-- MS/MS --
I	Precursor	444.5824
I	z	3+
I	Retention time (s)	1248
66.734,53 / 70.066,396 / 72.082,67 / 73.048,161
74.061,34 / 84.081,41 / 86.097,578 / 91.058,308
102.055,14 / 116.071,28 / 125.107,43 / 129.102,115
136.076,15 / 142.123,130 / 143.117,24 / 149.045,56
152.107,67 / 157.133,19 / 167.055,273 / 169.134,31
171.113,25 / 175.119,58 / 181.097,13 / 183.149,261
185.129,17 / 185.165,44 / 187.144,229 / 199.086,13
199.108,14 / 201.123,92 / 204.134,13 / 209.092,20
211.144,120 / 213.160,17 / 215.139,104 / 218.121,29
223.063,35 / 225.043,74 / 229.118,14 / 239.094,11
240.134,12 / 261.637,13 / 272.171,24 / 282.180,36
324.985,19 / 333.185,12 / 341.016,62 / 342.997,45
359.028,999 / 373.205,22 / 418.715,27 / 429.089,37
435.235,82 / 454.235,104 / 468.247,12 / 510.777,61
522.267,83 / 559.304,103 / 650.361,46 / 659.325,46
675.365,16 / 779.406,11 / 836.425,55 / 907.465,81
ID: LTPLAGEKSPYR (confidence 0.99)
Mods: none; Formula: C60H98N16O18; Share of listed intensity explained: 39%; Cleavages seen: 9 of 11; From protein: Conserved hypothetical membrane protein (CCNA_01724, A0A0H3C8N5); Position in protein: 152-163; Taxon: Caulobacter vibrioides; Residues whose order the peaks leave open: L1-T2, P10-Y11
Assignments: 86.097 immonium L/I | 70.066 immonium P | 187.144 a2 | 215.139 b2 | 454.235 y8(2+) | 559.304 y10(2+) | 522.267 y4 | 435.235 y3 | 907.465 y8 | 510.777 y9(2+) | 175.119 y1 | 836.425 y7 | 650.361 y5 | 84.081 immonium K-NH3 | 282.180 internal PLA | 74.061 immonium T | 218.121 y3(2+) | 418.715 y7(2+) | 373.205 y10(3+) | 136.076 immonium Y | 102.055 immonium E | 261.637 y4(2+) | 468.247 internal PLAGE | 779.406 y6

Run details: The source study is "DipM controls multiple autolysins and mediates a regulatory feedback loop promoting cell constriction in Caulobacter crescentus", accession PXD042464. Source organism: Caulobacter vibrioides. The sample: strain: NA1000 derivative; material: cells; extract: anti-FLAG co-immunoprecipitation after formaldehyde crosslinking. Protease used: trypsin. Mass spectrometer Q Exactive Plus, fragmentation HCD.